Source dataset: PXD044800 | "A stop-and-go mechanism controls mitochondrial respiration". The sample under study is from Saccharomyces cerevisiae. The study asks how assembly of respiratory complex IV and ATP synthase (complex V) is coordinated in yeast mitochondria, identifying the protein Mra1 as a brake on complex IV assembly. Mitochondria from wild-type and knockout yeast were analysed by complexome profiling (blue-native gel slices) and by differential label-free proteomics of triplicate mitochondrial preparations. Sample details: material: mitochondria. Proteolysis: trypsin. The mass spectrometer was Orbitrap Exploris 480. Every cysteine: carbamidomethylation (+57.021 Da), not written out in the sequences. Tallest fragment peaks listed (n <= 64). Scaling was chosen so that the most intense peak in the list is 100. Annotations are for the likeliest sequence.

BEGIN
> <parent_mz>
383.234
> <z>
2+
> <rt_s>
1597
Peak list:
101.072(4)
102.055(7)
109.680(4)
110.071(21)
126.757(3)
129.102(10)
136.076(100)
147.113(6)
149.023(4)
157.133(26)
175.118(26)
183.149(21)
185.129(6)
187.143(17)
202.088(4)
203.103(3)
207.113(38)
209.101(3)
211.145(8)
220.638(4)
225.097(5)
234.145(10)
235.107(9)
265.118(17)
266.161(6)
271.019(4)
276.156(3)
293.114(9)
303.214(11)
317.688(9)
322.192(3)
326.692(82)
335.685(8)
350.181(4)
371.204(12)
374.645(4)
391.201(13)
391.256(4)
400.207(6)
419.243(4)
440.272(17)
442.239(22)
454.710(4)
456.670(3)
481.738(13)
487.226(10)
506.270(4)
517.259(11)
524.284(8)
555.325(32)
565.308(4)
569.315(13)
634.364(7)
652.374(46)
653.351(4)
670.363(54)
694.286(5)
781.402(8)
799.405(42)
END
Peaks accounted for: 147.113 [y1]; 234.145 [y2]; 371.204 [y3]; 442.239 [y4]; 555.325 [y5]; 652.374 [y6]; 326.692 [y6 2+]; 211.145 [b2]; 129.102 [y1-H2O]; 634.364 [y6-H2O]; 317.688 [y6-H2O 2+]; 183.149 [a2]; 419.243 [internal-PLAH]; 506.270 [internal-PLAHS]; 110.071 [immonium H]
Putative IDs:
  IPLAHSK (prob. 99%)
Calculated monoisotopic mass: 764.4545 Da | Matched intensity: 35% | Backbone bonds with an ion: 6 of 6 | Protein match: Protein CBP3, mitochondrial (CBP3, P21560) | Location: 74-80 | Species: Saccharomyces cerevisiae | Precursor neutral mass: 764.453 Da | Residues whose order the peaks leave open: none
Probably mixed in: LAYETEHKR (3+), giving 175.118 [y1]; 185.129 [b2]; 303.214 [y2]; 440.272 [y3]; 569.315 [y4]; 670.363 [y5]; 799.405 [y6]